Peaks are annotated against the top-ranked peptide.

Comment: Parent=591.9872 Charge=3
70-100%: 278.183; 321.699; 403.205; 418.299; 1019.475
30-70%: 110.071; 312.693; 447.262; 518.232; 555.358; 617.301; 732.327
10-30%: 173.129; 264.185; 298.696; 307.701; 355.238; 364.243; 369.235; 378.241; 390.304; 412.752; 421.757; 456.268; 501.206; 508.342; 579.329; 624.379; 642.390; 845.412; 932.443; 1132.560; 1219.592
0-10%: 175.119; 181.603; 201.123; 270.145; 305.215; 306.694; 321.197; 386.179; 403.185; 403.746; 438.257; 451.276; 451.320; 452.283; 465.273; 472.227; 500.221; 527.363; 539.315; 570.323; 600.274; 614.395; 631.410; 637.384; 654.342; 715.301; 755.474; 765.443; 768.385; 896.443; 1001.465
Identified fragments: 403.21 (y4); 321.70 (b3++); 1019.48 (y10); 418.30 (b1); 278.18 (b2++); 312.69 (b3-H2O++); 732.33 (y7); 617.30 (y6); 518.23 (y5); 555.36 (b2); 110.07 (imm(H)); 932.44 (y9); 412.75 (b5-H2O++); 642.39 (b3); 456.27 (b6-H2O++); 845.41 (y8); 421.76 (b5++); 369.24 (b4-H2O++); 579.33 (b8++); 378.24 (b4++); 624.38 (b3-H2O); 173.13 (SI-CO internal); 1132.56 (y11); 390.30 (a1); 1219.59 (y12); 501.21 (y5-NH3); 465.27 (b6++); 175.12 (y1); 527.36 (a2); 305.22 (whole tag); 1001.47 (y10-H2O); 386.18 (y4-NH3); 201.12 (SI internal); 570.32 (b8-H2O++); 755.47 (b4); 403.19 (SSID internal); 600.27 (y6-NH3); 614.40 (a3); 715.30 (y7-NH3)
Proposed peptides:
* (tmtpro)-LHSISSIDVN(deam)GGNR (near certain, 99%)
Modifications: a TMTpro tag on the N-terminus and deamidation on N10
Molecular formula: C68[13C]7H125N21[15N]2O26
Explained intensity: 81%
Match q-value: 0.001

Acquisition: The sample originates from Mus musculus. The sample: multiplex: pooled TMTpro-16plex channels of mixed experimental conditions. The sample was digested using trypsin. Mass spectrometer: Orbitrap Eclipse. Fragmentation method: HCD.